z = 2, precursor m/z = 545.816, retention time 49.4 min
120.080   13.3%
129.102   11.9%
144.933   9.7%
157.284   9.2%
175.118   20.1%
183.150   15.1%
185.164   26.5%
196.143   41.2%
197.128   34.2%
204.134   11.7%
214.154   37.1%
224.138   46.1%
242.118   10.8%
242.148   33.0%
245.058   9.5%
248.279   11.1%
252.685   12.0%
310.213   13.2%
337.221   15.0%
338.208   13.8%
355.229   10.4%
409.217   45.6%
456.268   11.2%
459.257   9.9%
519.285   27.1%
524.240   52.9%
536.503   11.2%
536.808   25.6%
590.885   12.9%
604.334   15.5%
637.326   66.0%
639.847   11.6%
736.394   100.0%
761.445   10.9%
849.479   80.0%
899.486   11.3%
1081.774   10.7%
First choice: QLIVIDFSR (prob. 0.99)
Modifications: none; Theoretical neutral mass: 1089.6182 Da; Bonds covered: 6 of 8; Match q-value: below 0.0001; Protein: Conserved oligomeric Golgi complex subunit 5 (cogc-5, P91151); Location: 530-538; Taxon: Caenorhabditis elegans; Observed mass: 1089.617 Da; Residues the ladder does not order: Q1-L2, F7-S8
Fragment annotation: y1 (175.118), y3 (409.217), y4 (524.240), y5 (637.326), y6 (736.394), y7 (849.479), b2 (242.148), b3 (355.229), b2-H2O (224.138), b3-H2O (337.221), b3-NH3 (338.208), b8-NH3 (899.486), a2 (214.154), parent-H2O++ (536.808), Imm-F (120.080)

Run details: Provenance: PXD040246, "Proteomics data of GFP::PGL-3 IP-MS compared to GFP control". Taxon: Caenorhabditis elegans. Experimental condition: material: embryos; treatment: heat stress (26 °C); extract: GFP-Trap immunoprecipitation. Cleaved with trypsin. MS instrument: Orbitrap Exploris 480 | fragmentation: HCD.